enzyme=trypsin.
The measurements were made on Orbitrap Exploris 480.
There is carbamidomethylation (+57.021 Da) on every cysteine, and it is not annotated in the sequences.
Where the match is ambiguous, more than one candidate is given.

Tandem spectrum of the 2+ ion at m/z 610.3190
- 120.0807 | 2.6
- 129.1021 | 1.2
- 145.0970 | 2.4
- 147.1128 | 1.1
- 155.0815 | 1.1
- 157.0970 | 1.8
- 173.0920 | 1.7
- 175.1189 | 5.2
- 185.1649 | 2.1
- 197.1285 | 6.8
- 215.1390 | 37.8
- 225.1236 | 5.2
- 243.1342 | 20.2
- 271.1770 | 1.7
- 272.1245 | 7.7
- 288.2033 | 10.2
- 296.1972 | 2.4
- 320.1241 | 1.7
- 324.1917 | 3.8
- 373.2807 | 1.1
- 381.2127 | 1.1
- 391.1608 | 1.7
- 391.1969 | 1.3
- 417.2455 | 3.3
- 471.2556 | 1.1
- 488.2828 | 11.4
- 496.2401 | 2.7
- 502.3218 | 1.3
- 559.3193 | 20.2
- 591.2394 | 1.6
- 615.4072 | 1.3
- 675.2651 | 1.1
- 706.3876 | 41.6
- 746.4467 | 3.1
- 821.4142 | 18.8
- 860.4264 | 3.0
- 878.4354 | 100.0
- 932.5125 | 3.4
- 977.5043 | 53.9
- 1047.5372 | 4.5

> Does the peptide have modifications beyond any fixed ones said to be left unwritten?
No, none.

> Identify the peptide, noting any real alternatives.
ELVGDFAAEIR
Match confidence: confident, 99%

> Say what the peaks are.
878.4354 -> y8 | 977.5043 -> y9 | 706.3876 -> y6 | 215.1390 -> a2 | 243.1342 -> b2 | 559.3193 -> y5 | 821.4142 -> y7 | 488.2828 -> y4 | 288.2033 -> y2 | 272.1245 -> internal VGD | 225.1236 -> b2-H2O | 175.1189 -> y1 | 324.1917 -> b3-H2O | 417.2455 -> y3 | 860.4264 -> y8-H2O | 496.2401 -> b5-H2O | 120.0807 -> imm. F | 157.0970 -> internal VG | 320.1241 -> internal GDF | 271.1770 -> y2-NH3 | 391.1608 -> internal GDFA | 129.1021 -> internal VG-CO | 471.2556 -> y4-NH3 | 381.2127 -> b4-H2O

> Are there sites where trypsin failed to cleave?
Count: 0.

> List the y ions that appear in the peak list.
y1, y2, y3, y4, y5, y6, y7, y8 and y9.

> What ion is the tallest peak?
You are looking at y8 at m/z 878.4354, which corresponds to the last 8 residues (GDFAAEIR), charge 1+.

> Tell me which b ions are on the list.
b2.